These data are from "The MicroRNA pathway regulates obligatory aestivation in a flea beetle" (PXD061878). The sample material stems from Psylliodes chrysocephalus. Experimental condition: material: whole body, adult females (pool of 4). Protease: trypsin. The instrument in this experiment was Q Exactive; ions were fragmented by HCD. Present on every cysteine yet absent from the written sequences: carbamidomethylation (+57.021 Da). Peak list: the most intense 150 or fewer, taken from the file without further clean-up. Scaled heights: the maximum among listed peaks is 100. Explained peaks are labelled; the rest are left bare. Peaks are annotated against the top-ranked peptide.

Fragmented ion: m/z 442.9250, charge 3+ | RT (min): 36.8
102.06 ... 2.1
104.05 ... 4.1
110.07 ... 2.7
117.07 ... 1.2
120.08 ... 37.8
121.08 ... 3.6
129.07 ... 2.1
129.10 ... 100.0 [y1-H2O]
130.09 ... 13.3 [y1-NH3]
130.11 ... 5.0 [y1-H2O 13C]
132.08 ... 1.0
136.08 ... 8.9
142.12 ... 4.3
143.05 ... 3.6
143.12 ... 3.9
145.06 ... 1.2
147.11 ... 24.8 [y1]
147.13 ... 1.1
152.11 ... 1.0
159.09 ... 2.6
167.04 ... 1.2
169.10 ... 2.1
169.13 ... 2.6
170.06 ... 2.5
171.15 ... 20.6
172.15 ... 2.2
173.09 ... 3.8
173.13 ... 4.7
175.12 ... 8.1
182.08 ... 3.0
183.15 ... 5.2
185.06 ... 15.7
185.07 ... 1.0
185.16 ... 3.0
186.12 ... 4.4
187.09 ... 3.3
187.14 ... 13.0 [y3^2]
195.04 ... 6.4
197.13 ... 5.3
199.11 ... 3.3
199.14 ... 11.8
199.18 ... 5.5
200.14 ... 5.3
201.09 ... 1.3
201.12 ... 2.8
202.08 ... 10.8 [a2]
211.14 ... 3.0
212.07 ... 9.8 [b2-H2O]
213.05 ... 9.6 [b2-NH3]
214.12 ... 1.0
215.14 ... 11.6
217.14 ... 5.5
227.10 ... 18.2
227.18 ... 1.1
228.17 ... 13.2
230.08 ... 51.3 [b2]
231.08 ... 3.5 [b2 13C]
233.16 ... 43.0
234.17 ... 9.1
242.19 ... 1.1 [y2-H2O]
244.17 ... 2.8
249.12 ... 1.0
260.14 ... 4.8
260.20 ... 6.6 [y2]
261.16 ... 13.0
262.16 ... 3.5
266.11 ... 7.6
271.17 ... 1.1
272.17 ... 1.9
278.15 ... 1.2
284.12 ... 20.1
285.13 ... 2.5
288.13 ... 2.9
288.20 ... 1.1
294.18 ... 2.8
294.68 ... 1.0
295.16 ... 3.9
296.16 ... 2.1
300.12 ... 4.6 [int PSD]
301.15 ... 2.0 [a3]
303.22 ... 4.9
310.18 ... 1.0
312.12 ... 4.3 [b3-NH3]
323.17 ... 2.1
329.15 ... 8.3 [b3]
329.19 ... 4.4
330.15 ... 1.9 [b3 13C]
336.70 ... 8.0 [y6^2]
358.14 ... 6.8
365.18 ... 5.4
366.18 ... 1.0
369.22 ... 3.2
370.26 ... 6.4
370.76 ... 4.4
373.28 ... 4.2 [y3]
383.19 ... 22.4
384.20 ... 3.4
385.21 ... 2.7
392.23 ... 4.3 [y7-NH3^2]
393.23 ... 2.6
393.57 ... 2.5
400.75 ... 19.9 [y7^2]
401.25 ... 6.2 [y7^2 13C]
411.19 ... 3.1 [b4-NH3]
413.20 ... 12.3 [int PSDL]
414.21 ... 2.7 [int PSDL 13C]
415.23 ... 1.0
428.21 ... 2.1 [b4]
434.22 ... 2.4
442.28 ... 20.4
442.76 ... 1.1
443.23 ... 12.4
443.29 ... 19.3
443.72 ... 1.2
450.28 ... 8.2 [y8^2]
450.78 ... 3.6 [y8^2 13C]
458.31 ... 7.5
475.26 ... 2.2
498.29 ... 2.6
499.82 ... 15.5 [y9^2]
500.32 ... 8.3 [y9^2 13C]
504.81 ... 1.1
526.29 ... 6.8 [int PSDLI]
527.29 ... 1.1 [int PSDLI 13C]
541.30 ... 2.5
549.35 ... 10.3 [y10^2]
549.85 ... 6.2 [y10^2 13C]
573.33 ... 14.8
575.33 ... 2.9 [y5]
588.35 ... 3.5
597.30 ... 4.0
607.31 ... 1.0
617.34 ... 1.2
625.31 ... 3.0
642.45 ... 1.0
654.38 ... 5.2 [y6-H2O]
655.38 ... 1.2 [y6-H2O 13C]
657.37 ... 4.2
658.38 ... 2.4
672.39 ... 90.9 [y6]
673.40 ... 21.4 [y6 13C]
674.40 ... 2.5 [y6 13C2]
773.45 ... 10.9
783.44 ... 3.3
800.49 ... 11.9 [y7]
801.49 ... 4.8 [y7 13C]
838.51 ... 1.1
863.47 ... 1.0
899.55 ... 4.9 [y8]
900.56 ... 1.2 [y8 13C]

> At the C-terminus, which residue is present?
It is lysine (K).

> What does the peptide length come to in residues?
The peptide has 12 residues.

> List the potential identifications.
#1 DNVVVKPSDLIK (confident)

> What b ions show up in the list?
b2, b3 and b4.

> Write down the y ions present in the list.
y1, y2, y3, y5, y6, y7, y8, y9 and y10.